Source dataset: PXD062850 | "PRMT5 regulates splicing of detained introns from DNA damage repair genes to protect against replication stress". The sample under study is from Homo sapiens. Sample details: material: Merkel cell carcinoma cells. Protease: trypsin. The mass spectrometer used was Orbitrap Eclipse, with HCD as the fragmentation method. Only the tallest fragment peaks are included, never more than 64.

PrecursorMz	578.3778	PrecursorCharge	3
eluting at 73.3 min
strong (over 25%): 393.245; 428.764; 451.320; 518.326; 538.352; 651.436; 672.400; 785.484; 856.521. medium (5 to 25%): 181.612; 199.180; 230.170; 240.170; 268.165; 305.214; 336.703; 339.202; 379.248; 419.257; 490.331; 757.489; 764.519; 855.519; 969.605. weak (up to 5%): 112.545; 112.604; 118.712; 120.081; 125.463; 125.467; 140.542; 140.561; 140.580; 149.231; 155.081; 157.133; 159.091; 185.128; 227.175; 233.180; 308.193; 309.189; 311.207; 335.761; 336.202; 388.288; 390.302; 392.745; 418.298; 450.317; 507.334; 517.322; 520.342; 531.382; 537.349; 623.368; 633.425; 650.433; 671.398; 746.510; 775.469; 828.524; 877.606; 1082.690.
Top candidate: (tmtpro)-NVPGLAILLSK(tmtpro)
Conf.: very high, 99%
Alternatives: none
Precursor mass error: +0.5 ppm
Explained intensity: 73%
Bonds covered: 9 of 10
Protein: Ribonuclease P protein subunit p25 (RPP25, Q9BUL9)
Protein positions: 131-141
Organism: Homo sapiens
Precursor neutral mass: 1732.112 Da
Order not shown by the fragments: P3-G4
What each peak is:
* 451.32 = y1
* 538.35 = y2
* 651.44 = y3
* 764.52 = y4
* 877.61 = y5
* 419.26 = b1
* 518.33 = b2
* 672.40 = b4
* 785.48 = b5
* 856.52 = b6
* 969.61 = b7
* 1082.69 = b8
* 520.34 = y2-H2O
* 633.43 = y3-H2O
* 746.51 = y4-H2O
* 490.33 = a2
* 757.49 = a5
* 828.52 = a6
* 155.08 = int PG
* 157.13 = int LA-CO
* 185.13 = int LA
* 199.18 = int IL-CO
* 227.18 = int IL
* 268.17 = int PGL
* 339.20 = int PGLA
* 305.21 = intact tag